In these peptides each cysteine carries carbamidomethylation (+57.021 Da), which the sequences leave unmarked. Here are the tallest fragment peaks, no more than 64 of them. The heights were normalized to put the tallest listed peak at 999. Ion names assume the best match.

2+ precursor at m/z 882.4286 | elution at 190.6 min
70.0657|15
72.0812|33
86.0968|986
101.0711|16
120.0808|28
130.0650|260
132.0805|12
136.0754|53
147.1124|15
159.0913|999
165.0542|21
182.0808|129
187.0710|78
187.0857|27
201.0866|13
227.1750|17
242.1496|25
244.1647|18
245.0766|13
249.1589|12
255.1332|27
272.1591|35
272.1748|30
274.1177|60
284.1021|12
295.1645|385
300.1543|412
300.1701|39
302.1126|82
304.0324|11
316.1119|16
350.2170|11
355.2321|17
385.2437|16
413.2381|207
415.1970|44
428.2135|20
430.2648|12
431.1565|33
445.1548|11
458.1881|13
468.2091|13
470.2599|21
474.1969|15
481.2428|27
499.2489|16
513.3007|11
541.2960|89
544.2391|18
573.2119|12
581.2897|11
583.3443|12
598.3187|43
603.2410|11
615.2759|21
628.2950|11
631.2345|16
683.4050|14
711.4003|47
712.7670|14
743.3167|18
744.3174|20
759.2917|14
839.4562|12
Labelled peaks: 182.0808 is y1 | 295.1645 is y2 | 481.2428 is y3 | 187.0710 is b2 | 300.1543 is b3 | 413.2381 is b4 | 541.2960 is b5 | 598.3187 is b6 | 711.4003 is b7 | 839.4562 is b8 | 581.2897 is b6-NH3 | 272.1591 is a3 | 385.2437 is a4 | 513.3007 is a5 | 683.4050 is a7 | 201.0866 is int. EA | 227.1750 is int. LL | 242.1496 is int. LQ | 245.0766 is int. ED | 272.1748 is int. WL-CO | 274.1177 is int. DW-CO | 300.1701 is int. WL | 302.1126 is int. DW | 316.1119 is int. AED | 355.2321 is int. LLQ | 415.1970 is int. DWL | 428.2135 is int. GLQE | 431.1565 is int. EDW | 445.1548 is int. EAED | 458.1881 is int. QEAE | 544.2391 is int. EDWL | 86.0968 is imm. L/I | 101.0711 is imm. Q | 136.0754 is imm. Y | 159.0913 is imm. W
Candidates, best first:
- DALLQGLQEAEDWLY (secure)
PTMs: none
Formula: C80H118N18O27
Theoretical neutral mass: 1762.8414 Da
Mass error: +0.7 ppm
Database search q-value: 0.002
Neutral mass: 1762.843 Da

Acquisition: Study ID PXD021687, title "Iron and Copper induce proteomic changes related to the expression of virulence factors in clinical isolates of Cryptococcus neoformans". The sample derives from Cryptococcus neoformans VNI. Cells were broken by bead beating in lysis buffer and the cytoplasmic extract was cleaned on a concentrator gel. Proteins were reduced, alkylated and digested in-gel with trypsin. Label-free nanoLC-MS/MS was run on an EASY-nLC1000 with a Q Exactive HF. Proteins were digested with trypsin. Instrument | Q Exactive HF.